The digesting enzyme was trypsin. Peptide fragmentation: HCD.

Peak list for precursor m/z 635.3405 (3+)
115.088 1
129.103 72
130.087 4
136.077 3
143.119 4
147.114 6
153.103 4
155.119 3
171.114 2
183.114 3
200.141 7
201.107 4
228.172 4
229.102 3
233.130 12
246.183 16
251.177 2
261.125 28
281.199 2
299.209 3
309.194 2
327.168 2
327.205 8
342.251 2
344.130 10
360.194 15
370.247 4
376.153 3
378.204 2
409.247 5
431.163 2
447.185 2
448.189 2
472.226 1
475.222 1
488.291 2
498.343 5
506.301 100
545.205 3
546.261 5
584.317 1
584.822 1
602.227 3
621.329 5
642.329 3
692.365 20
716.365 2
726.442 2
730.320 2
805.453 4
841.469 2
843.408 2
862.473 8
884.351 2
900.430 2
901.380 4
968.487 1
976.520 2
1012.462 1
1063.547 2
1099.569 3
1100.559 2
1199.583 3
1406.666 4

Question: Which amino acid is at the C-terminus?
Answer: K, that is, lysine.

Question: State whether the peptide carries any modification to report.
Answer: No, none to report.

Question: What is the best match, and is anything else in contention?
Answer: AKGLKPMDSNGLADPYVK, probability 0.99

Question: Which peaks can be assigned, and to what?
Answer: 129.10 [y1-H2O] | 130.09 [y1-NH3] | 136.08 [imm. Y] | 143.12 [internal-GL-CO] | 147.11 [y1] | 171.11 [internal-GL] | 183.11 [b2-NH3] | 200.14 [b2] | 201.11 [internal-PM-CO] | 228.17 [y2-H2O] | 229.10 [internal-PM] | 233.13 [internal-PY-CO] | 246.18 [y2] | 261.13 [internal-PY] | 299.21 [internal-KGL] | 342.25 [a4] | 344.13 [internal-PMD] | 360.19 [internal-PYV] | 370.25 [b4] | 376.15 [internal-DPY] | 409.25 [y3] | 431.16 [internal-PMDS] | 472.23 [internal-KPMD] | 475.22 [internal-DPYV] | 488.29 [y4-H2O] | 498.34 [b5] | 506.30 [y4] | 545.21 [internal-PMDSN] | 602.23 [internal-PMDSNG] | 621.33 [y5] | 692.37 [y6] | 726.44 [b7] | 805.45 [y7] | 841.47 [b8] | 862.47 [y8] | 976.52 [y9] | 1063.55 [y10] | 1099.57 [b11] | 1406.67 [y13]